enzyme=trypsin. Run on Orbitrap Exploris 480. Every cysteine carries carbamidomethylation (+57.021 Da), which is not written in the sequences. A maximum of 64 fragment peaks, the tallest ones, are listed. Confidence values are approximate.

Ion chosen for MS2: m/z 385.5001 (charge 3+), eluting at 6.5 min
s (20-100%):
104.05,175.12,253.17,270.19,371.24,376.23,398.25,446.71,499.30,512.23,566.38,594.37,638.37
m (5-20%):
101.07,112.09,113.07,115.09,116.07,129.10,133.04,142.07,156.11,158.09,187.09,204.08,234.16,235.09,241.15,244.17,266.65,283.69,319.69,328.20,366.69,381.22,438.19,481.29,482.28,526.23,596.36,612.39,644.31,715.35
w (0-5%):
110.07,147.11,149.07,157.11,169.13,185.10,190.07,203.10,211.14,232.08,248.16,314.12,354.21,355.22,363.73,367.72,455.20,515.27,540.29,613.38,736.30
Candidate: MMCAESNRR
Estimated confidence: high
Molecular formula: C42H75N17O15S3
Calculated mass: 1153.4791 Da
Precursor error: -0.5 ppm
Intensity explained: 36%
Backbone bonds with an ion: 5 of 8
Precursor neutral mass: 1153.478 Da
Order not fixed by the main ion series: A4-E5, S6-R8
Peak identities: y1 at 175.12, y4(2+) at 266.65, y6(2+) at 366.69, y7(2+) at 446.71, y8(2+) at 512.23, y1-18 at 157.11, y1-17 at 158.09, y4-17 at 515.27, y5-17 at 644.31, y6-17 at 715.35, y7-17(2+) at 438.19, a2 at 235.09, immonium M at 104.05, immonium R-17 at 112.09, immonium C(cam) at 133.04